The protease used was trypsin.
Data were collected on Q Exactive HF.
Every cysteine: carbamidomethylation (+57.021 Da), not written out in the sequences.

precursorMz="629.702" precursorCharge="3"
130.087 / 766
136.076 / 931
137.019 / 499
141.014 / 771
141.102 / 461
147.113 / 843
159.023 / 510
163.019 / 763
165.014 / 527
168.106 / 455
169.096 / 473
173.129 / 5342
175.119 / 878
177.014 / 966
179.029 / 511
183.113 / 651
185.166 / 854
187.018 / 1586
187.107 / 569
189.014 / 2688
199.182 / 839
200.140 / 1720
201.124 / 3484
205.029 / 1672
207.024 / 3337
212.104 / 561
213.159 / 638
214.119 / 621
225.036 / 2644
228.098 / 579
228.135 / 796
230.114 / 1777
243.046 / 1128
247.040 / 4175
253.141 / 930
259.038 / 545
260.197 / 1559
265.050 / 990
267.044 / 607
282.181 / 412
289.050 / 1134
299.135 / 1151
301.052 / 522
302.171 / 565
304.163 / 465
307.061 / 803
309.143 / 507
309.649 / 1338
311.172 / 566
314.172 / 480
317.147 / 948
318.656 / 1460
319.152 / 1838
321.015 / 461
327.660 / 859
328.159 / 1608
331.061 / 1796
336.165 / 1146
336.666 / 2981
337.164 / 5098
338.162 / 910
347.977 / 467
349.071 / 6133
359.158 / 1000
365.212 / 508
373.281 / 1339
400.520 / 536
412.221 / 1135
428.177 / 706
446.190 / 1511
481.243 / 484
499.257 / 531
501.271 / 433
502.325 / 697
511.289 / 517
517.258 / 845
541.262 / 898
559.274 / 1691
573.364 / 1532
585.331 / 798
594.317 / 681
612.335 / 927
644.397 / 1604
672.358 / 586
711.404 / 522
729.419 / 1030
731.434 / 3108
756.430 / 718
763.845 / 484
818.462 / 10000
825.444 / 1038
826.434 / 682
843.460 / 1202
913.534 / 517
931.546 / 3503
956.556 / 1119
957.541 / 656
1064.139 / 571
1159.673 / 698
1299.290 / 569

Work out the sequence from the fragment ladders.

At charge 3+, a precursor m/z of 629.702 gives a neutral mass of 1886.084 Da.

y ladder, read from the C-terminal end, beginning with water plus a proton (19.018):
y1 147.113: +128.095 = K
y2 260.197: +113.084 = L/I
y3 373.281: +113.084 = L/I
y4 502.325: +129.044 = E
y5 573.364: +71.039 = A
y6 644.397: +71.033 = A
y7 731.434: +87.037 = S
y8 818.462: +87.028 = S
y9 931.546: +113.084 = L/I
What remains between the final y ion and the whole peptide (MH+)? 955.55 = residues not identified by this step

Here is the b series, read from the N-terminus and starting from a proton (1.007):
b2 201.124: +200.117 = a gap that may be L/I + S, or T + V (this step gives no order)
b3 302.171: +101.047 = T
b5 517.258: +215.087 = a gap that may be N + T, or Q + S (this step gives no order)
b7 729.419: +212.161 = a gap that may be L/I + V (this step gives no order)
b8 843.460: +114.041 = N
b9 956.556: +113.096 = L/I

Partial sequence: <200.117>T<215.087><212.161>NLLSSAAELLK. L is written for L/I.

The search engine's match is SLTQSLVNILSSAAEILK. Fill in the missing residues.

- SL: calculated 200.116, observed 200.117
- QS: calculated 215.091, observed 215.087
- LV: calculated 212.152, observed 212.161
Peptide mass: 1886.072 Da (calculated).

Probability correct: 0.99
Annotated peaks:
y1-NH3	130.087
y1	147.113
a2	173.129
b2-H2O	183.113
b2	201.124
int. SAA-H2O	212.104
int. SAA	230.114
y2	260.197
int. TQS-H2O	299.135
b3	302.171
int. AEI	314.172
int. TQS	317.147
int. SAAE	359.158
y3	373.281
b4-H2O	412.221
b5-H2O	499.257
y4	502.325
b5	517.258
y5	573.364
b6-H2O	612.335
y6	644.397
b7-H2O	711.404
b7	729.419
y7	731.434
y8	818.462
b8-H2O	825.444
b8-NH3	826.434
b8	843.460
y9-H2O	913.534
y9	931.546
b9	956.556